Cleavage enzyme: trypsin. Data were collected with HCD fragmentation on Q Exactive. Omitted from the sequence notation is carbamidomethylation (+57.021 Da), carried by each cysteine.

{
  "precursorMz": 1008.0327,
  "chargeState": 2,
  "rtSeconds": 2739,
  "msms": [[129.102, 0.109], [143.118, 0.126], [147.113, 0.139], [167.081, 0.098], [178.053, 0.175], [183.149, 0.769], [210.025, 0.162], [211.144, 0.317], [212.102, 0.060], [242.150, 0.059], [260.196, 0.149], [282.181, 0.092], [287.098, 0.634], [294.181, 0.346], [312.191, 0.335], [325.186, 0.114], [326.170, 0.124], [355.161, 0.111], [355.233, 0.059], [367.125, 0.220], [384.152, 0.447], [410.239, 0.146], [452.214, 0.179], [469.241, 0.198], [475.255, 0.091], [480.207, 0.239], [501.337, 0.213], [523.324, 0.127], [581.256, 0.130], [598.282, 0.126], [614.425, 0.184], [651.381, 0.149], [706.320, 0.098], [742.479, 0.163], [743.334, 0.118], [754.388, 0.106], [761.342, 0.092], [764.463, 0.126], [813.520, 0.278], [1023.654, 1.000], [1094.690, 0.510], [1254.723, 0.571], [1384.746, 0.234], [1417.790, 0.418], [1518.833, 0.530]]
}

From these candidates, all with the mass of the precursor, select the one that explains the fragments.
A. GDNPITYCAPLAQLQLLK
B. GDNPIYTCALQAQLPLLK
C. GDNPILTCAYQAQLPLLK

A, that is, GDNPITYCAPLAQLQLLK. The number of matched b and y ions is 15 for A, 9 for B and 5 for C.

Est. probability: 99%
Annotation: 129.102: y1-H2O; 147.113: y1; 183.149: int PI-CO; 211.144: int PI; 212.102: int NP; 242.150: int QL; 260.196: y2; 282.181: int APL; 287.098: b3; 294.181: int PIT-H2O; 312.191: int PIT; 325.186: int NPI; 355.233: int LQL; 367.125: b4-NH3; 384.152: b4; 410.239: int PLAQ; 475.255: int PITY; 480.207: b5-NH3; 501.337: y4; 523.324: int PLAQL; 581.256: b6-NH3; 598.282: b6; 614.425: y5; 651.381: int PLAQLQ; 706.320: int PITYCA; 742.479: y6; 743.334: b7-H2O; 761.342: b7; 813.520: y7; 1023.654: y9; 1094.690: y10; 1254.723: y11; 1417.790: y12; 1518.833: y13